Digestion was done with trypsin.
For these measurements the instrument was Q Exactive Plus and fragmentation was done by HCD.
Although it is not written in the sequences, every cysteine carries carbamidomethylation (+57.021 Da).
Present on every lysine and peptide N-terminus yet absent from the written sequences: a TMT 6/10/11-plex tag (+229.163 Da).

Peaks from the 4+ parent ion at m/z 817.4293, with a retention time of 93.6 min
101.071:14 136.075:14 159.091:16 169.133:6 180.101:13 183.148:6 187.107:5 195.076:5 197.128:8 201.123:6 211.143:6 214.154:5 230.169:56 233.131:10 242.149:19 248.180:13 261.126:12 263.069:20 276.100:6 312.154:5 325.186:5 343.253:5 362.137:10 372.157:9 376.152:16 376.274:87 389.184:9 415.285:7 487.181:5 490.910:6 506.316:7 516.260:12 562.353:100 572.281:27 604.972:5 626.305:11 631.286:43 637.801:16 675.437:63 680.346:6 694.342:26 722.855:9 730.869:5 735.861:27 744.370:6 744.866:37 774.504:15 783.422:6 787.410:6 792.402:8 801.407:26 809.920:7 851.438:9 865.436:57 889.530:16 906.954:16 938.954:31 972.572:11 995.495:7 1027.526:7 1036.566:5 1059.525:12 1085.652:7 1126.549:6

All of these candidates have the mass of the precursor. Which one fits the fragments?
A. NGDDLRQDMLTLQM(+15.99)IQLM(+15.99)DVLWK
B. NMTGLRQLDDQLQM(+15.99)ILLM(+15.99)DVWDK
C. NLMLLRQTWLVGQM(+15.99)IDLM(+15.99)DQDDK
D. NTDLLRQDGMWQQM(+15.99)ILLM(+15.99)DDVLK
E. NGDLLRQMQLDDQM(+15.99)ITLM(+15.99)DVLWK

The answer is A.

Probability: 99%
Marked peaks:
101.071	immonium Q
159.091	immonium W
214.154	LQ-CO internal
230.169	whole tag
233.131	M(+15.99)I-CO internal
242.149	LQ internal
261.126	M(+15.99)I internal
263.069	M(+15.99)D internal
276.100	QM(+15.99) internal
362.137	M(+15.99)DV internal
376.152	LM(+15.99)D internal
376.274	y1
389.184	LQM(+15.99) internal
516.260	b3
562.353	y2
572.281	b8++
631.286	b4
637.801	b9++
675.437	y3
694.342	b10++
735.861	b11-H2O++
744.370	b5
744.866	b11++
774.504	y4
792.402	b12-H2O++
801.407	b12++
865.436	b13++
889.530	y5
938.954	b14++
972.572	y6-CH4SO
995.495	b15++
1036.566	y6
1059.525	b16++
1085.652	y7-CH4SO